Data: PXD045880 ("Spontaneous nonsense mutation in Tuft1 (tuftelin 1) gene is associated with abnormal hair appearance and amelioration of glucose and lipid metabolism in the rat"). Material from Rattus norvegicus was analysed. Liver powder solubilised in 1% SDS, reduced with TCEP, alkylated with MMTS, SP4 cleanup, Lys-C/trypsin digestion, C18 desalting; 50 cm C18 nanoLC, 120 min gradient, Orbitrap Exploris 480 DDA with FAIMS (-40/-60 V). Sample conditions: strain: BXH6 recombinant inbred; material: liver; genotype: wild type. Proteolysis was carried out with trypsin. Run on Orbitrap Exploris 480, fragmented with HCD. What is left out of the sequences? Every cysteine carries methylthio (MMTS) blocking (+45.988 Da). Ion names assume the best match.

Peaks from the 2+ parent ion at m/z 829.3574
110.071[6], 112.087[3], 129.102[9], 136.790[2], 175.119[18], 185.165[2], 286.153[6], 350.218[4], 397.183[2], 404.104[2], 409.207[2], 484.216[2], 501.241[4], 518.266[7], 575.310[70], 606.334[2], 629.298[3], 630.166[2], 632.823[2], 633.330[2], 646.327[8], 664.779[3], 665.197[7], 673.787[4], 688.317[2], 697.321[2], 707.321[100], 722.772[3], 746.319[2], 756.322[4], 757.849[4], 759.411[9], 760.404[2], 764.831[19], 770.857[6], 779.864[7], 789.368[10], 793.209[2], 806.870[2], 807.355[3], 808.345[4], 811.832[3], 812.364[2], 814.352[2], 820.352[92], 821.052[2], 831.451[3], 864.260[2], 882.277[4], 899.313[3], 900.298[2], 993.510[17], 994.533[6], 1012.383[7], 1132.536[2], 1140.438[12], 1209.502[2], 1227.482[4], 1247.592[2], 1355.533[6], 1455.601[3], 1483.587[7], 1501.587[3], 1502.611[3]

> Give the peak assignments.
175.12  y1
518.27  y4
646.33  y5
759.41  y6
993.51  y8
575.31  y9++
632.82  y10++
707.32  y11++
764.83  y12++
665.20  b5
899.31  b7
1012.38  b8
1140.44  b9
1227.48  b10
1355.53  b11
1483.59  b12
286.15  y2-NH3
501.24  y4-NH3
629.30  y5-NH3
756.32  y12-NH3++
882.28  b7-NH3
1455.60  a12
820.35  prec-H2O++
112.09  imm R-NH3
633.33  y10++ M+1

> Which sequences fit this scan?
EDCDRYALQSQQR
How sure: very strong

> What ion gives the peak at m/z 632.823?
m/z 632.823 is assigned as y10++, that is, the last 10 residues (DRYALQSQQR), charge 2+.

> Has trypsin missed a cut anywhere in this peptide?
The number of missed sites is 1: after R5.

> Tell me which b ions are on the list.
b5, b7, b8, b9, b10, b11 and b12.